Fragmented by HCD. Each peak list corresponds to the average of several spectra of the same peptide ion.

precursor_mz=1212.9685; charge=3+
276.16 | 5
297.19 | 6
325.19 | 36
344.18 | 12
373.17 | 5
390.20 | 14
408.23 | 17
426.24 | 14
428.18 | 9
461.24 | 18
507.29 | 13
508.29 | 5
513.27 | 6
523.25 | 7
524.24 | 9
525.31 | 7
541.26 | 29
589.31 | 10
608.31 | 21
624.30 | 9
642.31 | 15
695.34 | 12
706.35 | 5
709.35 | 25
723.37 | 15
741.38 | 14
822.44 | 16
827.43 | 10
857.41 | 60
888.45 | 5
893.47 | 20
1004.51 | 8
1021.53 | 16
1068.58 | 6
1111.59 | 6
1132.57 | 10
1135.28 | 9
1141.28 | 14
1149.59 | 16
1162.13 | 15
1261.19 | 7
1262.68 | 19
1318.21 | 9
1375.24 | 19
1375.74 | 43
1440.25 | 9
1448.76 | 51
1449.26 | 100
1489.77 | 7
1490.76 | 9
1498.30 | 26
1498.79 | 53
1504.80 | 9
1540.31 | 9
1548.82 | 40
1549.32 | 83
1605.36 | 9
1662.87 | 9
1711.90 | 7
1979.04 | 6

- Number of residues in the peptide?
  32 residues.

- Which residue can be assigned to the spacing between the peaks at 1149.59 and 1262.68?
  Gap: 113.09 | Match: leucine or isoleucine (L/I) | Residue mass: 113.08

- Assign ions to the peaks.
  y2 +EK	276.16
y3 +N	390.20
y4 +A	461.24
y5 +F	608.31
y6 +T	709.35
y7 +L	822.44
y8 +A	893.47
y9 +Q	1021.53
y10 +Q	1149.59
y11 +L	1262.68
y13 +EI	1504.80
y17	1979.04
y19(2+) +SR	1111.59
y20(2+) +T	1162.13
y22(2+) +VV	1261.19
y23(2+) +N	1318.21
y25(2+) +FN	1448.76
y26(2+) +V	1498.30
y27(2+) +T	1548.82
y28(2+) +L	1605.36
b4	428.18
b5 +L	541.26
b6 +T	642.31
b7 +V	741.38
b8 +F	888.45
y3-NH3	373.17
y9-NH3	1004.51
y10-NH3	1132.57
y25-NH3(2+)	1440.25
y26-NH3(2+)	1489.77
y27-NH3(2+)	1540.31
b5-H2O	523.25
b6-H2O	624.30
b7-H2O	723.37
a5	513.27
int. PNL	325.19
int. TIE	344.18
int. PNLT	426.24
int. PNLTV	525.31
y25(2+) isotope	1449.26
y26(2+) isotope	1498.79
y27(2+) isotope	1549.32

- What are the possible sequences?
  TDPNLTVFNNVVTSRPYTIEILQQALTFANEK (secure)